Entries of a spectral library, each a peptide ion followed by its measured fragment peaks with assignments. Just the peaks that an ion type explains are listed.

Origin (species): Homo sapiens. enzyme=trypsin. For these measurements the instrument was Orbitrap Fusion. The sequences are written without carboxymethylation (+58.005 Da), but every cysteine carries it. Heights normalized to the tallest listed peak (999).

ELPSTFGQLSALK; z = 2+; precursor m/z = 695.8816
120.081	994	imm(F)
129.102	659	y1-H2O
147.113	403	y1
215.139	863	a2
243.135	394	b2
260.198	387	y2
574.824	935	y11++
575.321	999	y11++ isotope
716.436	498	y7
863.499	788	y8
964.551	569	y9
1051.588	738	y10
1148.637	686	y11
Certainty: 0.99

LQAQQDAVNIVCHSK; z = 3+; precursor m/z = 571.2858
110.071	683	imm(H)
129.102	999	y1-H2O
130.087	337	y1-NH3
147.113	531	y1
242.150	479	b2
532.220	449	y4
631.293	990	y5
684.335	346	b6
744.368	312	y6
755.377	249	b7
858.425	859	y7
Certainty: 0.99

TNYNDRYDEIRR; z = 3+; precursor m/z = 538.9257
136.076	401	imm(Y)
175.120	920	y1
198.089	140	b2-H2O
216.099	626	b2
222.656	857	y3++
287.179	999	y4++
426.223	185	y6++
495.764	148	y7-NH3++
505.249	439	y11+++
532.926	280	precursor-H2O+++
533.256	899	precursor-NH3+++
553.277	184	y8-NH3++
553.778	222	y8-NH3++ isotope
610.304	454	y9-NH3++
691.346	253	y10-H2O++
691.834	752	y10-NH3++
700.346	366	y10++
700.847	462	y10++ isotope
748.861	421	y11-NH3++
757.366	278	y11++
1042.432	294	b8
Certainty: 0.99